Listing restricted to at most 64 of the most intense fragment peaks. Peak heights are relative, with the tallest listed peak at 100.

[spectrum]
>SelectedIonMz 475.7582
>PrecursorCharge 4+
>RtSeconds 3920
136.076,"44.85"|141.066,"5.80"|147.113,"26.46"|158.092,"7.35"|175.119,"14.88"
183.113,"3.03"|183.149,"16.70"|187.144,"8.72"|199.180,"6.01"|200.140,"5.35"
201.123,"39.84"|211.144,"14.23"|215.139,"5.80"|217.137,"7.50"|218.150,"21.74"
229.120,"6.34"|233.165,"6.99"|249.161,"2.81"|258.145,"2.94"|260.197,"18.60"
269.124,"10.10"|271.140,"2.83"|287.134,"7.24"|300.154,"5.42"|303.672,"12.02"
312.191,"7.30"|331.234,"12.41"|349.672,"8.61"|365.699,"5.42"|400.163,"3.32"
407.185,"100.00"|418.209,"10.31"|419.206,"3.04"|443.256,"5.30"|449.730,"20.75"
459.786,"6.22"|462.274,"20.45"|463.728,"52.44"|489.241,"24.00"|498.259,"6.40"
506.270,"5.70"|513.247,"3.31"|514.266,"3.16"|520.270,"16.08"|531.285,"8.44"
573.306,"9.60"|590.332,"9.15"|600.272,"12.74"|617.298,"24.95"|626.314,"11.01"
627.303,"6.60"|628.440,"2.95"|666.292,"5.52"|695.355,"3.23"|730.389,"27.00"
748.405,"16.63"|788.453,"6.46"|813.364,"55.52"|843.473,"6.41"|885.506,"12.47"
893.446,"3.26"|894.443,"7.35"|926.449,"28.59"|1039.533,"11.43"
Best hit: FGRHEADILLGTQMIAK (99%)
Mods: none
Elemental formula: C84H138N24O24S
Monoisotopic mass: 1899.0037 Da
Precursor mass error: +0.0 ppm
Intensity explained: 58%
Backbone bonds with an ion: 12 of 16
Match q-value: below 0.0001
Protein's organism: Streptococcus mutans
Measured neutral mass: 1899.004 Da
Labelled peaks: 147.113 -> y1, 218.150 -> y2, 331.234 -> y3, 462.274 -> y4, 590.332 -> y5, 748.405 -> y7, 498.259 -> b4, 627.303 -> b5, 349.672 -> b6++, 813.364 -> b7, 407.185 -> b7++, 926.449 -> b8, 463.728 -> b8++, 1039.533 -> b9, 520.270 -> b9++, 200.140 -> y2-H2O, 201.123 -> y2-NH3, 573.306 -> y5-NH3, 730.389 -> y7-H2O, 365.699 -> y7-H2O++, 843.473 -> y8-H2O, 229.120 -> internal-DI, 269.124 -> internal-GTQ-H2O, 287.134 -> internal-GTQ, 300.154 -> internal-ADI

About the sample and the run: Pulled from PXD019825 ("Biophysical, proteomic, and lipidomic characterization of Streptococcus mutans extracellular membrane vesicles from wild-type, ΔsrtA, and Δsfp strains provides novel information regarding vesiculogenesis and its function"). In terms of species, the sample is from Streptococcus mutans serotype C. Sample conditions: material: cytoplasmic membrane; medium: Terleckyj defined medium; genotype: wild type. The proteins had been digested by trypsin. What were the spectra measured on? Q Exactive HF.